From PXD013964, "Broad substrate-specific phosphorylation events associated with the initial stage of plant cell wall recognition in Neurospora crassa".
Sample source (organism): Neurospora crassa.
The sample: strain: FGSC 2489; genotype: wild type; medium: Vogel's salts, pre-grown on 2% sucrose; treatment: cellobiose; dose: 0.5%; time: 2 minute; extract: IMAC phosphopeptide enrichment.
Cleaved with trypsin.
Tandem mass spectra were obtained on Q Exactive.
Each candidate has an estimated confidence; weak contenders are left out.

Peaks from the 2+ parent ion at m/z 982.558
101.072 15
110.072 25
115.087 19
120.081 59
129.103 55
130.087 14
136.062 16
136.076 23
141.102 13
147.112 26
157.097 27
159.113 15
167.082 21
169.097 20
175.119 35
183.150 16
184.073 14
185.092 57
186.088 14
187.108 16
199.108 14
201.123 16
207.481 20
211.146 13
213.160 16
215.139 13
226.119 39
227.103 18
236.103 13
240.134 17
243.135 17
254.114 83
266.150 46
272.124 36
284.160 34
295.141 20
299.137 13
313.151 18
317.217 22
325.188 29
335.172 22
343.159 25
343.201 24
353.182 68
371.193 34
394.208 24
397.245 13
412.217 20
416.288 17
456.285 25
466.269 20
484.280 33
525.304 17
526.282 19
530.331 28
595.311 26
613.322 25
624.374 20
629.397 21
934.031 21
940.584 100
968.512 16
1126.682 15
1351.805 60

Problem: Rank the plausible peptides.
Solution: SPSVLEPQSVPTLVNVGLK (confidence 0.99)

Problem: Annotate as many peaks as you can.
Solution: y1 +K 147.112 | y3 +GL 317.217 | y4 +V 416.288 | y5 +N 530.331 | y6 +V 629.397 | y9 +PTL 940.584 | y11 +SV 1126.682 | y13 +PQ 1351.805 | b2 +SP 185.092 | b3 +S 272.124 | b4 +V 371.193 | b5 +L 484.280 | b6 +E 613.322 | y1-H2O 129.103 | y1-NH3 130.087 | b2-H2O 167.082 | b3-H2O 254.114 | b4-H2O 353.182 | b5-H2O 466.269 | b6-H2O 595.311 | a2 157.097 | a4 343.201 | a5 456.285 | internal SV-CO 159.113 | internal SV-H2O 169.097 | internal SV 187.108 | internal PT 199.108 | internal VL 213.160 | internal TL 215.139 | internal PQ 226.119 | internal EP 227.103 | internal LE 243.135 | internal PSV-H2O 266.150 | internal PSV 284.160 | internal PQS-H2O 295.141 | internal PQS 313.151 | internal PSVL 397.245 | internal PQSV 412.217 | internal PTLVN 525.304 | internal PTLVNV 624.374 | imm Q 101.072